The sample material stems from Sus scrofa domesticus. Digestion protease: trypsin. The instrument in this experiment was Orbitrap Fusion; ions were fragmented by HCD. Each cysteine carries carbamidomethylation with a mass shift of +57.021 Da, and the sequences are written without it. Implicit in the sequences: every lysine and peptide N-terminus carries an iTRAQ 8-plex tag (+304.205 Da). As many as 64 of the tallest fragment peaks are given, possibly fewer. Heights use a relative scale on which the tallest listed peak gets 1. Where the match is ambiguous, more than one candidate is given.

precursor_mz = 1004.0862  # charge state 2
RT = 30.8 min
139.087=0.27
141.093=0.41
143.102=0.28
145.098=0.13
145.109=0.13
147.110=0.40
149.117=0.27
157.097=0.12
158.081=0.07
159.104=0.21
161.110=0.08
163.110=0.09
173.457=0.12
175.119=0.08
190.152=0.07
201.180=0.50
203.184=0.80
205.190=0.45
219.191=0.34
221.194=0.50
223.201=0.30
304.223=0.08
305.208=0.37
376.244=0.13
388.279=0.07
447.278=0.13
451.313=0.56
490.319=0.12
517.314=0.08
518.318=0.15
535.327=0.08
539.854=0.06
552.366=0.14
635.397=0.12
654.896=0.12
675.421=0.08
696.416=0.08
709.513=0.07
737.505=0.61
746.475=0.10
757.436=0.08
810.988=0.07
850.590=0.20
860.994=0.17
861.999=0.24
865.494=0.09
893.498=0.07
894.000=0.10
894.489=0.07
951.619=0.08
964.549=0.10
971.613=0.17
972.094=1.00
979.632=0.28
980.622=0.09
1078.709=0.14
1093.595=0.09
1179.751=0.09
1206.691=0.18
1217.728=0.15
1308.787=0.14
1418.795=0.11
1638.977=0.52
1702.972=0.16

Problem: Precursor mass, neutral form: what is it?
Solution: Applying (m/z − 1.00728) × 2 yields 2006.158 Da.

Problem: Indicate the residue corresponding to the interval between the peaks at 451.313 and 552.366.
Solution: The residue matching the gap of 101.053 is threonine (T), residue mass 101.048.

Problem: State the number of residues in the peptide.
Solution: It contains 9 residues.

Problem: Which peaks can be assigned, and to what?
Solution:
451.313 y1 +K
552.366 y2 +T
737.505 b1 +K
850.590 b2 +L
979.632 b3 +E
1078.709 b4 +V
539.854 b4 2+
1179.751 b5 +T
1308.787 b6 +E
654.896 b6 2+
535.327 y2-NH3
635.397 y3-CH4SO
964.549 y6-CH4SO
1093.595 y7-CH4SO
709.513 a1
972.094 prec-CH4SO 2+
305.208 intact tag

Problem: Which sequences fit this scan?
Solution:
1. KLEVTEM[Oxidation]TK [highly likely, 90%]

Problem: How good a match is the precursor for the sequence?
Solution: Calculation gives m/z 1004.0998, hence an error of -13.5 ppm.

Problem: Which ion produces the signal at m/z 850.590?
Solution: m/z 850.590 is labelled b2, which refers to the first 2 residues (KL), charge 1+.